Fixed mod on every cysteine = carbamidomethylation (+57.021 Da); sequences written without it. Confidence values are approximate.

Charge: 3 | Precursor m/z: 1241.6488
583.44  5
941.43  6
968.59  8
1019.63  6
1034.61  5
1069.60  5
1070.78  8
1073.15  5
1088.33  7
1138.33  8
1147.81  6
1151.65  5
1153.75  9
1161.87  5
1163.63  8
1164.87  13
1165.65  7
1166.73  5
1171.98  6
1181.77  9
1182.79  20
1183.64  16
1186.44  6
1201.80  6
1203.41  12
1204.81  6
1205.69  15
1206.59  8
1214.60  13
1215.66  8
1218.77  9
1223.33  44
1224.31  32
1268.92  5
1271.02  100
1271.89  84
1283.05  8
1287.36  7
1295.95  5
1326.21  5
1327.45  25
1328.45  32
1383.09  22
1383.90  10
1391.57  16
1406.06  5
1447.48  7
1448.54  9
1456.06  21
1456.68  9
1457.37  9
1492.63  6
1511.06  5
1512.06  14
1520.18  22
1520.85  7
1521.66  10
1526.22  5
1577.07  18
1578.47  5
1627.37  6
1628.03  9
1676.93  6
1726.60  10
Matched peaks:
583.44	y5
1164.87	y20^2+
1271.02	y22^2+ +PD
1327.45	y23^2+ +L
1520.18	y26^2+ +QEQ(deam)
1577.07	y27^2+ +L
941.43	b8
1676.93	b29^2+
1726.60	b30^2+ +V
1492.63	b13-H2O
1456.68	b25^2+ or y25^2+
Candidate sequences:
* VIEQTLQEQ(deam)LPDDFQTAEYLLEHGLLDLVVPR, probability 35%
* VIEQTLQEQLPDDFQ(deam)TAEYLLEHGLLDLVVPR, probability 30%
Localization is not certain.

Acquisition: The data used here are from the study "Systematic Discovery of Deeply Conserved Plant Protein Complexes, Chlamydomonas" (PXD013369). Sample from Chlamydomonas reinhardtii. Digestion: trypsin. Fragment masses are of low resolution, good to about 0.5 m/z.